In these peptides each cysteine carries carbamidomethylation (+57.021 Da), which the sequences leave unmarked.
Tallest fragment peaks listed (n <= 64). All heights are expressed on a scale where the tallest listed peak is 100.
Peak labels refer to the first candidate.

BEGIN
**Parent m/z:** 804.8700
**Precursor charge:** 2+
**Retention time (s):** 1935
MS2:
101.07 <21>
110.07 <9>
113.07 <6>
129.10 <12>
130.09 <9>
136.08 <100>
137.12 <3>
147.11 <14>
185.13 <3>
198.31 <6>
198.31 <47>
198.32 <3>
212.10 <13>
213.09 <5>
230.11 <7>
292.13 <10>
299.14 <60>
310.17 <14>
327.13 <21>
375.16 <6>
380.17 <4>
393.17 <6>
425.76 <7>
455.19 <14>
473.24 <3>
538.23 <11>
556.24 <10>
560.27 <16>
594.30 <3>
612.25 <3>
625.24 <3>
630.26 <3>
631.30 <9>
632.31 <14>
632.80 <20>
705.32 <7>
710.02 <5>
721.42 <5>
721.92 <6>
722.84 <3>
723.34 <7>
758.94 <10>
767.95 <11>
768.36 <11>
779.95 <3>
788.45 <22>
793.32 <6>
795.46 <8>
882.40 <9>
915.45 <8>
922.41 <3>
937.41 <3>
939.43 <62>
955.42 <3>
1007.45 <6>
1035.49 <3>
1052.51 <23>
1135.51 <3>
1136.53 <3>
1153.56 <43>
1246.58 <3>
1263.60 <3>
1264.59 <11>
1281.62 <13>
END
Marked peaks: 147.11 (y(1)), 310.17 (y(2)), 473.24 (y(3)), 560.27 (y(4)), 631.30 (y(5)), 768.36 (y(6)), 882.40 (y(7)), 939.43 (y(8)), 1052.51 (y(9)), 1153.56 (y(10)), 1281.62 (y(11)), 722.84 (y(12)^2), 327.13 (b(2)), 455.19 (b(3)), 556.24 (b(4)), 1135.51 (b(10)), 129.10 (y(1)-H2O), 130.09 (y(1)-NH3), 922.41 (y(8)-NH3), 1035.49 (y(9)-NH3), 1136.53 (y(10)-NH3), 1263.60 (y(11)-H2O), 1264.59 (y(11)-NH3), 632.31 (y(11)-H2O^2), 632.80 (y(11)-NH3^2), 538.23 (b(4)-H2O), 299.14 (a(2)), 212.10 (internal QT-H2O), 230.11 (internal QT), 292.13 (internal YQ), 375.16 (internal YQT-H2O), 380.17 (internal GNHA), 393.17 (internal YQT), 101.07 (imm(Q)), 110.07 (imm(H)), 136.08 (imm(Y)), 723.34 (y(12)^2 M+1)
Matches:
1. YYQTIGNHASYYK via the M+1 peak: probable, 90%
Modified residues: none | Elemental formula: C75H102N18O22 | Intensity explained: 75% | Bond coverage: 12 of 12 | From protein: 26S proteasome non-ATPase regulatory subunit 13 (PSMD13, Q9UNM6) | Protein positions: 162-174 | Measured neutral mass: 1607.725 Da (M+1 peak) | Residues the ladder does not order: none

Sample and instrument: Organism: Homo sapiens. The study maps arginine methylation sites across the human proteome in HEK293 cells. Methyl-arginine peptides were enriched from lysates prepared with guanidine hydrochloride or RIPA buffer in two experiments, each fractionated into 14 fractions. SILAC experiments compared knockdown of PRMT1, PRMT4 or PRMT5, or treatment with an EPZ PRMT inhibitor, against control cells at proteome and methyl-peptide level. Conditions of this sample: strain: HEK293; material: cells; method: SILAC labelling; fraction: 08. Digest: trypsin. For these spectra the fragmentation method was HCD.